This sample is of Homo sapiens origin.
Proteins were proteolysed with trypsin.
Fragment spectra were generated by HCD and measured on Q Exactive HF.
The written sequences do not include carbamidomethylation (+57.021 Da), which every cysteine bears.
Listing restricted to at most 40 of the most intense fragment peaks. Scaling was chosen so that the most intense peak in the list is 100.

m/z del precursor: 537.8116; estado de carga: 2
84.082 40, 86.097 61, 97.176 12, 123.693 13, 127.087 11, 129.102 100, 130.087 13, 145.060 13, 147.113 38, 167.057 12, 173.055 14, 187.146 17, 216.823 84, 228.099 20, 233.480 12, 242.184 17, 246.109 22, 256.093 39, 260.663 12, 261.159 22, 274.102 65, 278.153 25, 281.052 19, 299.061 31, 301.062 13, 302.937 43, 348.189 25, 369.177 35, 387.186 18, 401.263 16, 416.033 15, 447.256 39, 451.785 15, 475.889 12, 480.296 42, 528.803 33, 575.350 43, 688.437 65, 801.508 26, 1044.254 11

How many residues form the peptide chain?
A total of 10 residues.

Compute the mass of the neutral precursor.
The expression (m/z − 1.00728) × 2 evaluates to 1073.609 Da.

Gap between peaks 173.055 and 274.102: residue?
A difference of 101.047 is observed; it matches threonine (T), residue mass 101.048.

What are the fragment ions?
147.11,y1 +K
261.16,y2 +N
348.19,y3 +S
447.26,y4 +V
575.35,y5 +K
688.44,y6 +L
801.51,y7 +I
401.26,y7^2+
451.79,y8^2+ +T
480.30,y9^2+ +G
173.06,b2 +DG
274.10,b3 +T
387.19,b4 +I
129.10,y1-H2O
130.09,y1-NH3
256.09,b3-H2O
369.18,b4-H2O
145.06,a2
246.11,a3
528.80,parent-H2O^2+
242.18,int LK
84.08,imm. K-NH3
86.10,imm. L/I

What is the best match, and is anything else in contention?
DGTILKVSNK [0.99]